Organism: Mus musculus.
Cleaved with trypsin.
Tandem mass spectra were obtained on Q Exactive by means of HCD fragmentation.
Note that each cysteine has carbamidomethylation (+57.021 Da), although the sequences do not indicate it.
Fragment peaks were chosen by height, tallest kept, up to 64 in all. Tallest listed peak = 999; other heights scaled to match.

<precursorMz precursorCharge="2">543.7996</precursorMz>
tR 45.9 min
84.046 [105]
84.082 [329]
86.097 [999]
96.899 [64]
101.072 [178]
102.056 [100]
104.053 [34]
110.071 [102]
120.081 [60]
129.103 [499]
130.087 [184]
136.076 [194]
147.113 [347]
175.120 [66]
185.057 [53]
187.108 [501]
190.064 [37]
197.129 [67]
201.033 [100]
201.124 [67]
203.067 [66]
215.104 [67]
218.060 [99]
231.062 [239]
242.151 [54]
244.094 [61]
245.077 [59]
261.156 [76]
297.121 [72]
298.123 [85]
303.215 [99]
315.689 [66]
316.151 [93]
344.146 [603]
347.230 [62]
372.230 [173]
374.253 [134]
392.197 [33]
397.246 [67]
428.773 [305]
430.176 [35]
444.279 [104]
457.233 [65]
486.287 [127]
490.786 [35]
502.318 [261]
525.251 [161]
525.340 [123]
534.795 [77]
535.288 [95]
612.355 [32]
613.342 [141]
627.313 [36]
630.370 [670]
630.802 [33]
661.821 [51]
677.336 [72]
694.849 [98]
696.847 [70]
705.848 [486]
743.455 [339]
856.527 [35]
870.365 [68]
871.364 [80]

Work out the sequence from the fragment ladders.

In neutral form, the 2+ precursor at m/z 543.7996 has a mass of 1085.585 Da.

y series | from C-terminus | start H2O + H+ (19.018):
y1 147.113: +128.095 = K
y2 303.215: +156.102 = R
y3 374.253: +71.038 = A
y5 630.370: +256.117 = tentatively Q + Q
y6 743.455: +113.085 = L/I
What remains between the final y ion and the whole peptide (MH+)? 343.14 = a gap (residues unknown)

b ladder as read from the N-terminus, with a proton (1.007) as the base:
b2 231.062: +230.055 = tentatively D + D
b3 344.146: +113.084 = L/I
b4 457.233: +113.087 = L/I

What the steps support is [230.055 Da]LL[256.117 Da]ARK; they leave the rest open. L = Leu or Ile.

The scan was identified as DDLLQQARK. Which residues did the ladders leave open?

The gap of 230.055 is DD, calculated 230.054.
The gap of 256.117 is QQ, calculated 256.117.
The whole peptide comes to 1085.583 Da, against 1085.585 measured.

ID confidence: confident
Peak labels:
mz,ion
84.046,immonium Q-NH3
84.082,immonium K-NH3
86.097,immonium L/I
101.072,immonium Q
129.103,y1-H2O
130.087,y1-NH3
147.113,y1
203.067,a2
231.062,b2
242.151,internal LQ
303.215,y2
315.689,y5++
316.151,a3
344.146,b3
372.230,y6++
374.253,y3
428.773,y7++
457.233,b4
486.287,y8++
534.795,prec-H2O++
535.288,prec-NH3++
613.342,y5-NH3
630.370,y5
743.455,y6